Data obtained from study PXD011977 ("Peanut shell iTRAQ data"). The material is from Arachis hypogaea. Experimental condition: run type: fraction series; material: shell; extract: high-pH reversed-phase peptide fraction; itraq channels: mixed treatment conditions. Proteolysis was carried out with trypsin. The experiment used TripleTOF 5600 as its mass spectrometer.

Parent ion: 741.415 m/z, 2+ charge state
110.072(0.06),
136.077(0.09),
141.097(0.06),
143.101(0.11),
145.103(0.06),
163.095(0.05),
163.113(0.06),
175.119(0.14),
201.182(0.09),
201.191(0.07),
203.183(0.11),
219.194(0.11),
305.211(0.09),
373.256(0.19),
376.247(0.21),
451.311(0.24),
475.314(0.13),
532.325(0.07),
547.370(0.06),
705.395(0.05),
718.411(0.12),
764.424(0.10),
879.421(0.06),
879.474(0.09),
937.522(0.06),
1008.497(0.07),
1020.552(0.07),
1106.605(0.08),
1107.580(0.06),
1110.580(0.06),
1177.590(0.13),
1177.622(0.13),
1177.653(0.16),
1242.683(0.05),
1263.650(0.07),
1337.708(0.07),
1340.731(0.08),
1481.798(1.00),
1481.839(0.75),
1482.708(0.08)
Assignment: [iTRAQ8plex]-AVQDLYDVVR (confidence 0.99)
PTMs: an iTRAQ 8-plex tag on the N-terminus
Calculated monoisotopic mass: 1480.8192 Da
Explained intensity: 23%
Bonds covered: 6 of 9
Measured neutral mass: 1480.815 Da
What each peak is: 175.119: y1; 373.256: y3; 764.424: y6; 879.474: y7; 1106.605: y9; 376.247: b1; 475.314: b2; 718.411: b4; 136.077: Y immonium; 305.211: tag ion